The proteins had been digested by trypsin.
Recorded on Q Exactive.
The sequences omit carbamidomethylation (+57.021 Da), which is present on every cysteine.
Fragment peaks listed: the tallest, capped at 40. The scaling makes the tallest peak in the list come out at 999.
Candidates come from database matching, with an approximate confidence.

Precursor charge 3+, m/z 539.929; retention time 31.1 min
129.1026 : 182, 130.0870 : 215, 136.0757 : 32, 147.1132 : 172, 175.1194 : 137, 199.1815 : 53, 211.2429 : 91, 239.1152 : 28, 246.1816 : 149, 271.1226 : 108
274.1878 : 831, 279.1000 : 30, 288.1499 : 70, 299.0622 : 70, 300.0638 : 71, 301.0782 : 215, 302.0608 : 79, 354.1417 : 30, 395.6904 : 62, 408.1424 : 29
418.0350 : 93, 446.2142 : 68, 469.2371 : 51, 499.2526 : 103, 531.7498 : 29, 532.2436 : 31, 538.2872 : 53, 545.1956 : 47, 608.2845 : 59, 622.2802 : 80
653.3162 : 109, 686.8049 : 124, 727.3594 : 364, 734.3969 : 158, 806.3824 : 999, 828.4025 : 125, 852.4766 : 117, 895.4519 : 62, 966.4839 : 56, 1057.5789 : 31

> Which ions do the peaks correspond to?
147.1132 (y1 +K) | 246.1816 (y2 +V) | 538.2872 (y4 +YE) | 653.3162 (y5 +D) | 395.6904 (y6++ +H) | 446.2142 (y7++ +T) | 288.1499 (b2 +MR) | 727.3594 (b6) | 828.4025 (b7 +T) | 622.2802 (b10++ +HDY) | 686.8049 (b11++ +E) | 129.1026 (y1-H2O) | 130.0870 (y1-NH3) | 608.2845 (y10-H2O++) | 271.1226 (b2-NH3) | 531.7498 (b9-H2O++) | 354.1417 (internal-DTH) | 408.1424 (internal-DYE) | 136.0757 (imm(Y))

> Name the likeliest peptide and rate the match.
* MRPNIDTHDYEVK | near certain